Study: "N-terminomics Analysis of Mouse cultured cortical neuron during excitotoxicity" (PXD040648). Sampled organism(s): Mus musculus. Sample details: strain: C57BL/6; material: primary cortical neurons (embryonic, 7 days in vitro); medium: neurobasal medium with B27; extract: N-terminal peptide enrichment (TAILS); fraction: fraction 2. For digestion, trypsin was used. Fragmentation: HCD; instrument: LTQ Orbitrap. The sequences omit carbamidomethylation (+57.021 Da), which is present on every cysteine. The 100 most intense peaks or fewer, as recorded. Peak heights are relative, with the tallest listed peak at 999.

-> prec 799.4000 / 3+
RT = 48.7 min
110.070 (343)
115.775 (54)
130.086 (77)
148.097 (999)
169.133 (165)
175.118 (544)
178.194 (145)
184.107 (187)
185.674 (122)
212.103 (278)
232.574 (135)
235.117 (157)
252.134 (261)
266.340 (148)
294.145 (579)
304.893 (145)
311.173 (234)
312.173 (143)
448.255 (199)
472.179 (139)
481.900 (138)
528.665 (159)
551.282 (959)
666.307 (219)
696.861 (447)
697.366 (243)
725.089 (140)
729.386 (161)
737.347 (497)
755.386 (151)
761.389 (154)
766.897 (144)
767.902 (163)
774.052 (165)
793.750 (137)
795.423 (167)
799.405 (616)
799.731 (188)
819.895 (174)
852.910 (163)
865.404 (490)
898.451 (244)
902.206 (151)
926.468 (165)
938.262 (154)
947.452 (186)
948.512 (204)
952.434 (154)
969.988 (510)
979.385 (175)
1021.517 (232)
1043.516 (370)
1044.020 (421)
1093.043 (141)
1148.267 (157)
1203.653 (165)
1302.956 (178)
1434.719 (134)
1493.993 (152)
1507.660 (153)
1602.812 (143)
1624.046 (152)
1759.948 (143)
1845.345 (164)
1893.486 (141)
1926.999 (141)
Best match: NPVFSGK(+28.03)MDGNSLK(+28.03)QADSTSTR (confidence 85%)
Theoretical neutral mass: 2395.1802 Da | Precursor error: -0.8 ppm | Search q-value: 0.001 | Protein match: G protein-regulated inducer of neurite outgrowth 1 (Gprin1, Q3UNH4) | Residues: 99-120
Annotated peaks:
175.118  y1
551.282  y5
666.307  y6
737.347  y7
865.404  y8
1021.517  y9
696.861  y13^2+
819.895  y15^2+
926.468  y17^2+
969.988  y18^2+
1043.516  y19^2+
1093.043  y20^2+
761.389  y21^3+
212.103  b2
311.173  b3
1203.653  y11-H2O
294.145  b3-NH3
184.107  a2
799.405  parent^3+
448.255  internal-FSGK(+28.03)
697.366  y13^2+ isotope
1044.020  y19^2+ isotope